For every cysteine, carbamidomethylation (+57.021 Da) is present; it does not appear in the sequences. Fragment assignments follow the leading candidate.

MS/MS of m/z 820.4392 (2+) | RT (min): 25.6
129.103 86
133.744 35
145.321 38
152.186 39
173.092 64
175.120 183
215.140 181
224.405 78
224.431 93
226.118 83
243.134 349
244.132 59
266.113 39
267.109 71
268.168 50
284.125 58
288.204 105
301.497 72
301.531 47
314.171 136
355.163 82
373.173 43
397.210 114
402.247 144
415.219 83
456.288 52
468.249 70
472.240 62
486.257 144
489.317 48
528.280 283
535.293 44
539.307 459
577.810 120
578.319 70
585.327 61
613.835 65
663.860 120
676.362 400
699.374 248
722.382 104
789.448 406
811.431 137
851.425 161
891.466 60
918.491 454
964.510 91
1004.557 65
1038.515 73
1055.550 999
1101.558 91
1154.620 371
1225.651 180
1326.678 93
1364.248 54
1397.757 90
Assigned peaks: 175.120 -> y1 | 288.204 -> y2 | 402.247 -> y3 | 539.307 -> y4 | 676.362 -> y5 | 789.448 -> y6 | 918.491 -> y7 | 1055.550 -> y8 | 528.280 -> y8(2+) | 1154.620 -> y9 | 577.810 -> y9(2+) | 1225.651 -> y10 | 663.860 -> y11(2+) | 1397.757 -> y12 | 699.374 -> y12(2+) | 243.134 -> b2 | 314.171 -> b3 | 415.219 -> b4 | 486.257 -> b5 | 585.327 -> b6 | 722.382 -> b7 | 851.425 -> b8 | 964.510 -> b9 | 1101.558 -> b10 | 1038.515 -> y8-17 | 397.210 -> b4-18 | 468.249 -> b5-18 | 215.140 -> a2 | 811.431 -> precursor-18(2+) | 173.092 -> int(AT) | 267.109 -> int(HE) | 373.173 -> int(EATA)
Call: LEATAVHELHHNLR 99%
Chemical formula: C71H114N24O21; Theoretical neutral mass: 1638.8590 Da; Precursor error: +2.9 ppm; Bonds covered: 12 of 13; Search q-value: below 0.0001; Precursor neutral mass: 1638.864 Da; Order not fixed by the main ion series: L1-E2

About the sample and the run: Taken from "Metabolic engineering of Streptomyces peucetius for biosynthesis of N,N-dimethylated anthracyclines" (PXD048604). The biological material was derived from Streptomyces peucetius subsp. caesius. Proteins were cut into peptides with trypsin. Fragmentation by HCD; spectra measured on Q Exactive HF.